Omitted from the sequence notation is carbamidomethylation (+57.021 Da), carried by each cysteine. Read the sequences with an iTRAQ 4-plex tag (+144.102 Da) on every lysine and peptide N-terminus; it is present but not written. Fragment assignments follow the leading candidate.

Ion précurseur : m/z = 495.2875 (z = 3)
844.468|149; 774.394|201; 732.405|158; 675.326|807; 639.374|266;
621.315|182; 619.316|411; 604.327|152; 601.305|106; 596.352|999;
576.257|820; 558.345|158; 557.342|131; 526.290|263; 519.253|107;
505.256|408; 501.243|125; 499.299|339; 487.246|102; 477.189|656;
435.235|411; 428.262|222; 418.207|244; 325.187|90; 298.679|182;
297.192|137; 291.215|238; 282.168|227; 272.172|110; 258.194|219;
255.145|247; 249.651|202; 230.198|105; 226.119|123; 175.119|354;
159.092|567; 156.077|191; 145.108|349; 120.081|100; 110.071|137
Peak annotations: 175.119 [y1 +R] | 619.316 [y6] | 732.405 [y7 +L] | 282.168 [b1 +H] | 526.290 [b3 +PF] | 639.374 [b4 +L] | 601.305 [y6-H2O] | 110.071 [imm H] | 120.081 [imm F] | 145.108 [whole tag]
Ranking:
  HPFLLLGTTANR, 0.99
Mods: only the fixed ones
Molecular formula: C65[13C]3H110N19[15N]O17
Calculated monoisotopic mass: 1482.8429 Da
Precursor error: -1.5 ppm
Share of listed intensity explained: 22%
Measured neutral mass: 1482.841 Da
Residues whose order the peaks leave open: P2-F3, G7-N11

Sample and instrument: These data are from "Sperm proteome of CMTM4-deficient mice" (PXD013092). The specimen is from Mus musculus. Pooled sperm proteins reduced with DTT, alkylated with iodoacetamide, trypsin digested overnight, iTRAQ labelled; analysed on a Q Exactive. The sample: material: sperm; itraq mix: Cmtm4 knockout and wild type. Enzyme used for proteolysis: trypsin. The peptides were measured on Q Exactive.